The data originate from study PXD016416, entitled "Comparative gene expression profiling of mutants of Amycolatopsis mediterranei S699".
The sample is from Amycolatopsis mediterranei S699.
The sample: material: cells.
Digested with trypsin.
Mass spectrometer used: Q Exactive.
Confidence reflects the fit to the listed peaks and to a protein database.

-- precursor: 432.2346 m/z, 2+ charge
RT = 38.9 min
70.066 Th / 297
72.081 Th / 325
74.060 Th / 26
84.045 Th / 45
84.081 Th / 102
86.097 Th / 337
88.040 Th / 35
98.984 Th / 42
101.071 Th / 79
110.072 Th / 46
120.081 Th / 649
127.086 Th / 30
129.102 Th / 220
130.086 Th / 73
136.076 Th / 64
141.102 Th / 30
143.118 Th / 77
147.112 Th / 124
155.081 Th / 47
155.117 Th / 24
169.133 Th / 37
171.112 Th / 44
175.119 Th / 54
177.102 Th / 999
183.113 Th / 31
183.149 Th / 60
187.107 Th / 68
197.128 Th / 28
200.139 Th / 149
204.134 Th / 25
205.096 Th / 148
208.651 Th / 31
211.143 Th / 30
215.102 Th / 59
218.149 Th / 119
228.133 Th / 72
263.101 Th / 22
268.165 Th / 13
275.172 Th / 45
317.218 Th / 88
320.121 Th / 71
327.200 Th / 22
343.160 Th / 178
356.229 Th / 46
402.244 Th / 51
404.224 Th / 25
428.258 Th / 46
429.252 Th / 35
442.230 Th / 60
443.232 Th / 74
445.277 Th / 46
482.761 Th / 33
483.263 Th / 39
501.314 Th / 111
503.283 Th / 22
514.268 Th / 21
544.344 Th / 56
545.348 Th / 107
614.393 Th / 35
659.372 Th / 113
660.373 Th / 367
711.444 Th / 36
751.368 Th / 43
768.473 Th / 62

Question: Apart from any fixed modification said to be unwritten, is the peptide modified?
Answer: None to report.

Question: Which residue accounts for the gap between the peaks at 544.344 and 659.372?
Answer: With a residue mass of 115.027, aspartate (D) matches the gap of 115.028.

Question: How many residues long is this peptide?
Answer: It has 8 residues.

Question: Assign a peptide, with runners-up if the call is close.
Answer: GFDVQVAK
Confidence: very high
Alternative assignments: none

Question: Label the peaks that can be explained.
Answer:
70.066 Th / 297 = unassigned
72.081 Th / 325 = imm. V
74.060 Th / 26 = unassigned
84.045 Th / 45 = imm. Q-17
84.081 Th / 102 = imm. K-17
86.097 Th / 337 = unassigned
88.040 Th / 35 = imm. D
98.984 Th / 42 = unassigned
101.071 Th / 79 = imm. Q
110.072 Th / 46 = unassigned
120.081 Th / 649 = imm. F
127.086 Th / 30 = unassigned
129.102 Th / 220 = y1-18
130.086 Th / 73 = y1-17
136.076 Th / 64 = unassigned
141.102 Th / 30 = unassigned
143.118 Th / 77 = internal VA-28
147.112 Th / 124 = y1
155.081 Th / 47 = unassigned
155.117 Th / 24 = unassigned
169.133 Th / 37 = unassigned
171.112 Th / 44 = internal VA
175.119 Th / 54 = unassigned
177.102 Th / 999 = a2
183.113 Th / 31 = unassigned
183.149 Th / 60 = unassigned
187.107 Th / 68 = internal DV-28
197.128 Th / 28 = unassigned
200.139 Th / 149 = y2-18
204.134 Th / 25 = unassigned
205.096 Th / 148 = b2
208.651 Th / 31 = unassigned
211.143 Th / 30 = unassigned
215.102 Th / 59 = internal DV
218.149 Th / 119 = y2
228.133 Th / 72 = internal VQ
263.101 Th / 22 = internal FD
268.165 Th / 13 = unassigned
275.172 Th / 45 = unassigned
317.218 Th / 88 = y3
320.121 Th / 71 = b3
327.200 Th / 22 = internal VQV
343.160 Th / 178 = internal DVQ
356.229 Th / 46 = unassigned
402.244 Th / 51 = unassigned
404.224 Th / 25 = unassigned
428.258 Th / 46 = unassigned
429.252 Th / 35 = unassigned
442.230 Th / 60 = internal DVQV
443.232 Th / 74 = unassigned
445.277 Th / 46 = y4
482.761 Th / 33 = unassigned
483.263 Th / 39 = unassigned
501.314 Th / 111 = unassigned
503.283 Th / 22 = unassigned
514.268 Th / 21 = unassigned
544.344 Th / 56 = y5
545.348 Th / 107 = unassigned
614.393 Th / 35 = unassigned
659.372 Th / 113 = y6
660.373 Th / 367 = unassigned
711.444 Th / 36 = unassigned
751.368 Th / 43 = unassigned
768.473 Th / 62 = unassigned

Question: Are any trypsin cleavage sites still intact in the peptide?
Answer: Zero missed sites.

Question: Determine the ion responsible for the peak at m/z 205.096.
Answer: Assignment for m/z 205.096: b2, i.e. the first 2 residues (GF), charge 1+.